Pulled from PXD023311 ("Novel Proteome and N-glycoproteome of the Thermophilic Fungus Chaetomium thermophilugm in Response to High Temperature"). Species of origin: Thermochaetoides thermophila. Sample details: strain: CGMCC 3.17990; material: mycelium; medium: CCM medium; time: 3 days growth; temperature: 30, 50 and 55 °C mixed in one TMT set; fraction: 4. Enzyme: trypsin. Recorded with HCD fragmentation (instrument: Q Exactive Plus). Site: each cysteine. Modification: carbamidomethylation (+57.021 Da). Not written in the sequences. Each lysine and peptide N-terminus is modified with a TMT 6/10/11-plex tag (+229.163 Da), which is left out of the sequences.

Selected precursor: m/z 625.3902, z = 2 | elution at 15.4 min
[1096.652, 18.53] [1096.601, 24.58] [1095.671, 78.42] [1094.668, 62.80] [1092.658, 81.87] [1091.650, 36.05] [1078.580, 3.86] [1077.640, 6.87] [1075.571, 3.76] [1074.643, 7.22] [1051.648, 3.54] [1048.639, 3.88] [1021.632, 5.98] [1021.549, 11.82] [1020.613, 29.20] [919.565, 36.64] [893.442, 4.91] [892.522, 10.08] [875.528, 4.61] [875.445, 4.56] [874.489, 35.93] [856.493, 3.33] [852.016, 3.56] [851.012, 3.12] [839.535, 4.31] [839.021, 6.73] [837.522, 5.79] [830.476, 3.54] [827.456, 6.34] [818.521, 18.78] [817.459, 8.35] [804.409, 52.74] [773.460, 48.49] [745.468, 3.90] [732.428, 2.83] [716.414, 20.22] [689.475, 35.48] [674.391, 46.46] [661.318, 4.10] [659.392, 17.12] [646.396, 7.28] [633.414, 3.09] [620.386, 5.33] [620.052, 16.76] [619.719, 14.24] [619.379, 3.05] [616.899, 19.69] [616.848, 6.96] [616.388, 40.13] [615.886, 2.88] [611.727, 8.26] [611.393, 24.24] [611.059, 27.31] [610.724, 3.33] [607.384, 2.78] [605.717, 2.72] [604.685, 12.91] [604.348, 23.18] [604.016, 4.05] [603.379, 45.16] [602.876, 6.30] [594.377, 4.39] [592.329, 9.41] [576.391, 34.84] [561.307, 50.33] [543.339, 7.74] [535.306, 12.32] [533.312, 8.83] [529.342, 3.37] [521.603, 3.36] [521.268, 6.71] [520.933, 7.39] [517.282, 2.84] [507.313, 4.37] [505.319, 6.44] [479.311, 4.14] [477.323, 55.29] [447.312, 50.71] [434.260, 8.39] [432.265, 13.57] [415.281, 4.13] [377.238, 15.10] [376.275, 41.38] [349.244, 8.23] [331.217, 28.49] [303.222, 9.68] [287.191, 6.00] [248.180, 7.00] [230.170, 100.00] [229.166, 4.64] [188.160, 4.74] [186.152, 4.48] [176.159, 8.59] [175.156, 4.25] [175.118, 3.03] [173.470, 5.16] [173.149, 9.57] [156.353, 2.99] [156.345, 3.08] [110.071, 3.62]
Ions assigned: intact tag 230.170; a1+ 303.222; b1+ 331.217; y1+ 376.275; b2+ 432.265; y2+ 477.323; a3+ 533.312; b3+ 561.307; y3+ 576.391; precursor-H2O++ 616.388; a4+ 646.396; b4+ 674.391; y4+ 689.475; a5+ 745.468; b5+ 773.460; y5+ 818.521; b6-H2O+ 856.493; y6+ 919.565
Call: TTELVTK 99%
PTMs: only the fixed ones | Chemical formula: C50[13C]8H102N10[15N]2O17 | Monoisotopic mass: 1248.7695 Da | Intensity explained: 36% | Bonds covered: 6 of 6 | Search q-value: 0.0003 | Protein match: Ubiquitin-like 1-activating enzyme E1A (CTHT_0025850, G0S685) | Position in protein: 215-221 | Organism: Chaetomium thermophilum | Observed mass: 1248.766 Da | Residues whose order the peaks leave open: none
Likely also present: FGTGPDAK [z=2] - b2+ 434.260; y2+ 447.312; b3+ 535.306; b4+ 592.329; y4+ 659.392; y5+ 716.414; b6+ 804.409; y6+ 817.459; b7+ 875.445